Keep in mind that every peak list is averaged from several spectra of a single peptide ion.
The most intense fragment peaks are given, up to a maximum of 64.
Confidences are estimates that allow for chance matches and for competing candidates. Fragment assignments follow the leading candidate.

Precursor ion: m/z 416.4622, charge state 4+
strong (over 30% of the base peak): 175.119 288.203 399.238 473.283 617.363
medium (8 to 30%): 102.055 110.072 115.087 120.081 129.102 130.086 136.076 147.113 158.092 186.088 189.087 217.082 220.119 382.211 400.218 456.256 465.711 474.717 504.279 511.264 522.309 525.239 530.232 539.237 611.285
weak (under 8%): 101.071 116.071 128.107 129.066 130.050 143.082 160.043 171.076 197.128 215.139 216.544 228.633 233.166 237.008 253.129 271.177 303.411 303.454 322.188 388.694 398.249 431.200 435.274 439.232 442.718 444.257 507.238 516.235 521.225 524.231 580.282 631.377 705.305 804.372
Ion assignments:
m/z 101.07: imm Q
m/z 102.06: imm E
m/z 110.07: imm H
m/z 136.08: imm Y
m/z 158.09: y1-NH3
m/z 175.12: y1
m/z 186.09: GQ internal
m/z 189.09: SE-CO internal
m/z 217.08: SE internal
m/z 228.63: y4-NH3²⁺
m/z 271.18: y2-NH3
m/z 288.20: y2
m/z 398.25: y3-H2O
m/z 399.24: y3-NH3
m/z 431.20: b7²⁺
m/z 456.26: y4-NH3
m/z 465.71: b8-H2O²⁺
m/z 473.28: y4
m/z 474.72: b8²⁺
m/z 524.23: b4-H2O
m/z 530.23: b9-H2O²⁺
m/z 539.24: b9²⁺
m/z 705.31: b5
m/z 804.37: b6
Peptide call: M[Oxidation]EKHYVGSEIGQLR (confidence 0.99)
Bonds covered: 8 of 13
Order taken from the database: M1-Y5, G11-Q12

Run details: The sample material stems from Escherichia coli. Acquired with HCD fragmentation.